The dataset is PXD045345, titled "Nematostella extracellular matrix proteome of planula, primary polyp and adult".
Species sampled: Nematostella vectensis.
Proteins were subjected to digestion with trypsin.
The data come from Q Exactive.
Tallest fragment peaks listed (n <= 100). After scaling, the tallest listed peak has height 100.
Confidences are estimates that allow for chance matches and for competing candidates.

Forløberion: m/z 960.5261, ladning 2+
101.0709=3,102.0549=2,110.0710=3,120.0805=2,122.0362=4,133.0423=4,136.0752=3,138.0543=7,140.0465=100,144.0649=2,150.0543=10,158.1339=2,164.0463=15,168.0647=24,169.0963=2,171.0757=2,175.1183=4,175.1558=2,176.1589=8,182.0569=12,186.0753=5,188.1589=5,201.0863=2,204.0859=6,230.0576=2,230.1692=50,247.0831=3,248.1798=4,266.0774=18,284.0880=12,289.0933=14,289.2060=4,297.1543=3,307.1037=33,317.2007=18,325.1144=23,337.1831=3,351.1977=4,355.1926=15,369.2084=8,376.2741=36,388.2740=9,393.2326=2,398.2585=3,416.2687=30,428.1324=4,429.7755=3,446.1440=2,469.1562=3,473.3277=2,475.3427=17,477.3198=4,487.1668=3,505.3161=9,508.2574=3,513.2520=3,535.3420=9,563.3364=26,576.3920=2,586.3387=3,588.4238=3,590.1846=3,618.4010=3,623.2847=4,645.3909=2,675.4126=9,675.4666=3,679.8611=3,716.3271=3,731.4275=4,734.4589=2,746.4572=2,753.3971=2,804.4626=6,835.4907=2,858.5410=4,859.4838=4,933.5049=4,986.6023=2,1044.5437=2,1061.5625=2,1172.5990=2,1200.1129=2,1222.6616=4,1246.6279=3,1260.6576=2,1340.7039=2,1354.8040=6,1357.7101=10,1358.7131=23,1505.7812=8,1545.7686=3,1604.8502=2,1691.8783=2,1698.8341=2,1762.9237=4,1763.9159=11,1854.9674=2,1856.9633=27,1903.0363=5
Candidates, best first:
1. (tmt)-SVFPAQQEEGIEK(tmt)	99%
Chemical formula: C80[13C]8H140N18[15N]2O27
Calculated mass: 1919.0406 Da
Mass error: -1.5 ppm
Share of listed intensity explained: 30%
Bonds covered: 11 of 12
Protein's organism: Nematostella vectensis
Peptide ends: one end was not made by the enzyme
Stretches of unproven order: E9-G10
Peak identities: 230.1692 = intact tag; 376.2741 = y1+; 416.2687 = b2+; 563.3364 = b3+; 317.2007 = b1+; 1357.7101 = y10+; 505.3161 = y2+; 388.2740 = a2+; 535.3420 = a3+; 804.4626 = y5+; 289.2060 = a1+; 933.5049 = y6+; 731.4275 = b5+; 859.4838 = b6+; 297.1543 = int PAQ; 398.2585 = b2-H2O+; 618.4010 = y3+; 101.0709 = Q immonium; 120.0805 = F immonium; 1061.5625 = y7+; 1044.5437 = y7-NH3+; 1172.5990 = y8-NH3+; 1260.6576 = y9+; 102.0549 = E immonium